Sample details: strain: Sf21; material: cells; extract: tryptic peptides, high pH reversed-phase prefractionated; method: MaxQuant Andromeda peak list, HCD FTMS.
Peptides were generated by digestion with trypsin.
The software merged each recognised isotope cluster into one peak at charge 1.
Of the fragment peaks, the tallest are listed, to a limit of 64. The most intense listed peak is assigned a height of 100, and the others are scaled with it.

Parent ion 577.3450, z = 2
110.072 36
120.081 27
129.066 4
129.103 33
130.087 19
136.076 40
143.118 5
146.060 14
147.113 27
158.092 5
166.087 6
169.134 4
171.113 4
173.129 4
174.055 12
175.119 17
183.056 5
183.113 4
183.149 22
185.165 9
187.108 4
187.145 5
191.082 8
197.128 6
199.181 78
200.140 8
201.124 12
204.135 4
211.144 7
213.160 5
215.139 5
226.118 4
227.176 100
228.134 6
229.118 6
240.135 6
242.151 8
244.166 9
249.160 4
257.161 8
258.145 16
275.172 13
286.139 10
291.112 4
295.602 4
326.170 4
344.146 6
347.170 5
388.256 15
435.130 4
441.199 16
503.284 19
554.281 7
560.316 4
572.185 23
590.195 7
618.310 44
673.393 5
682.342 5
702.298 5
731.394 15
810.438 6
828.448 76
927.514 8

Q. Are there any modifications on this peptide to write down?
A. Nope.

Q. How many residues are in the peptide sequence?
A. Number of residues: 10.

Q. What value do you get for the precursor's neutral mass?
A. 1152.675 Da. Working: subtract the proton mass 1.00728 from the m/z, then multiply by 2.

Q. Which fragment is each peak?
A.
  147.113 y1
  275.172 y2
  388.256 y3
  503.284 y4
  618.310 y5
  731.394 y6
  828.448 y7
  927.514 y8
  227.176 b2
  129.103 y1-H2O
  130.087 y1-NH3
  257.161 y2-H2O
  258.145 y2-NH3
  810.438 y7-H2O
  199.181 a2
  169.134 int. VP-CO
  183.149 int. PI-CO
  185.165 int. LV-CO
  197.128 int. VP
  201.124 int. ID-CO
  211.144 int. PI
  213.160 int. LV
  229.118 int. ID
  242.151 int. IQ
  326.170 int. PID
  344.146 int. IDD
  441.199 int. PIDD
  554.281 int. PIDDI
  682.342 int. PIDDIQ

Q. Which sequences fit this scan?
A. ILVPIDDIQK [very high, 99%]